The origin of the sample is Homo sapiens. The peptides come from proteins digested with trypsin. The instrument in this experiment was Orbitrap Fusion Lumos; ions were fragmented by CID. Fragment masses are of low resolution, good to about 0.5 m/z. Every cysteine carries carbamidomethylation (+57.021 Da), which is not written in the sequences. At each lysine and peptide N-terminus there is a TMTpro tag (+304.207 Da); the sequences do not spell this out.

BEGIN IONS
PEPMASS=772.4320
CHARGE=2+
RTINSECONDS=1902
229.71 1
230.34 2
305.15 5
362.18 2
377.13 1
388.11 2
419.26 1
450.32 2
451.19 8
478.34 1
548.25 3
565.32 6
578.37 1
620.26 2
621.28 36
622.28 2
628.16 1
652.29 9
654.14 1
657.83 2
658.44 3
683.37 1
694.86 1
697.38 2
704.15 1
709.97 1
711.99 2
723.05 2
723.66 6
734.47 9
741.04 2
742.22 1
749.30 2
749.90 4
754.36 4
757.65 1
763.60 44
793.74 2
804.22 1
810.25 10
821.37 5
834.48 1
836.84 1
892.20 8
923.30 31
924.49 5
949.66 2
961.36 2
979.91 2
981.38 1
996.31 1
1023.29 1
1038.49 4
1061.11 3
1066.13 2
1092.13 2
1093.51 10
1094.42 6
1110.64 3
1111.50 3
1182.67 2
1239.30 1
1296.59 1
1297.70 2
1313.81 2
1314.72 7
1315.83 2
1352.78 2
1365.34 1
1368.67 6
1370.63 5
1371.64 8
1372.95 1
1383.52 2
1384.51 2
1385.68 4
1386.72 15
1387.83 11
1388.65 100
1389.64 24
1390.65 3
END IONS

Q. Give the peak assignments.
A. 451.19: y1 | 565.32: y2 | 652.29: y3 | 810.25: y5 | 923.30: y6 | 1038.49: y7 | 1182.67: y9 | 621.28: b4 | 734.47: b5 | 821.37: b6 | 1093.51: b9 | 548.25: y2-NH3 | 961.36: b8-H2O | 763.60: p-H2O^2 | 622.28: b4+i | 924.49: y6+i | 1094.42: b9+i

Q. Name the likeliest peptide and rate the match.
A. GGSDISASNK
Confidence in the match: almost certain

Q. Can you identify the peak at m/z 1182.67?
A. That peak, m/z 1182.67, is y9: the last 9 residues (GSDISASNK), charge 1+.

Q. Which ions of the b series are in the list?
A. b4, b5, b6 and b9.

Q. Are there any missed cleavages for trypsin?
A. The peptide contains none.

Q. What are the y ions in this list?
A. y1, y2, y3, y5, y6, y7 and y9.